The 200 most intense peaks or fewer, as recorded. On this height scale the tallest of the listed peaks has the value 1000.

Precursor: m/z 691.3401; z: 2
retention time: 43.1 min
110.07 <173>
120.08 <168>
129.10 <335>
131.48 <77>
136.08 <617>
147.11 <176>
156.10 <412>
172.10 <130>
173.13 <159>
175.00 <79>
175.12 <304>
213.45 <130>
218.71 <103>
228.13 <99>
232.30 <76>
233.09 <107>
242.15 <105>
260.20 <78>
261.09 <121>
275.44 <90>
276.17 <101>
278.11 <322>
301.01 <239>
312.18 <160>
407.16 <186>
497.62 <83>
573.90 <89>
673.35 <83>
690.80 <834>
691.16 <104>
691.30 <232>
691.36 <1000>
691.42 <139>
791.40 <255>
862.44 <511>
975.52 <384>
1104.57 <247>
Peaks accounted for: 175.12 (y1) | 276.17 (y2) | 862.44 (y6) | 975.52 (y7) | 1104.57 (y8) | 278.11 (b2) | 407.16 (b3) | 261.09 (b2-NH3) | 136.08 (immonium Y)
Candidate: YNELAK(lac)EWTR [good]
PTMs: lactylation on K6
Formula: C62H92N16O20
Mass error: -1.3 ppm
Share of listed intensity explained: 33%
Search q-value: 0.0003

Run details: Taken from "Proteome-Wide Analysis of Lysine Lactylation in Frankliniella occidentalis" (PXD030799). The sample under study is from Frankliniella sp. BIOUG14947-G11. Sample details: material: whole insect; extract: anti-lactyllysine immunoaffinity enrichment. Proteins were digested with trypsin. Instrument used: Q Exactive HF. Fragmentation used: HCD.